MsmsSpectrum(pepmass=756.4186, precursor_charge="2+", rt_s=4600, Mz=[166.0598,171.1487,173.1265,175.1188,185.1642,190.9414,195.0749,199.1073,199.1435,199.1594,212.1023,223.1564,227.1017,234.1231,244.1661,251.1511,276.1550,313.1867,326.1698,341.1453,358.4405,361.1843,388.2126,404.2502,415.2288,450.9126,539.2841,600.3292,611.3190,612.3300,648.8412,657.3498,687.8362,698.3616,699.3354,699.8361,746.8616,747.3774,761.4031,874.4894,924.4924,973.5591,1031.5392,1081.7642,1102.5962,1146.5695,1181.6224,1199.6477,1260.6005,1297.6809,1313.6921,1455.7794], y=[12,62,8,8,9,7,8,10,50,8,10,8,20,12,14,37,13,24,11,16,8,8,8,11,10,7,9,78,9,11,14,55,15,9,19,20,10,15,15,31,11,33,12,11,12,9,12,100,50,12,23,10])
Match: VVNPEVIEEVKEK
Confidence in the match: secure, 99%
PTMs: none
Calculated mass: 1510.8243 Da
Mass error: -1.1 ppm
Cleavages seen: 8 of 12
Source protein: Pyruvate carboxylase c-terminal domain (pycA, O67484)
Taxon: Aquifex aeolicus
Neutral mass: 1510.823 Da
Annotated peaks: 1199.6477 = y(10) | 600.3292 = y(10)^2 | 171.1487 = a(2) | 657.3498 = y(11)^2 | 199.1435 = b(2) | 973.5591 = y(8) | 874.4894 = y(7) | 313.1867 = b(3) | 1313.6921 = y(11) | 227.1017 = int(PE) | 341.1453 = int(NPE) | 761.4031 = y(6) | 648.8412 = y(11)-NH3^2 | 276.1550 = y(2) | 1102.5962 = y(9) | 326.1698 = int(PEV) | 404.2502 = y(3) | 212.1023 = int(NP) | 199.1073 = int(PE-CO) | 539.2841 = b(5)

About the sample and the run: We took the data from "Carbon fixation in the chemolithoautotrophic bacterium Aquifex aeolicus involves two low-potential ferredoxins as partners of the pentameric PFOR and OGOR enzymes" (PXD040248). Taxonomy: Aquifex aeolicus. The sample: strain: VF5; material: cells; medium: SME mineral medium with thiosulfate under H2/CO2; time: late exponential phase; extract: total protein extract (5% SDS), S-Trap digestion. Proteolysis was carried out with trypsin. Instrument: Q Exactive (fragmentation by HCD).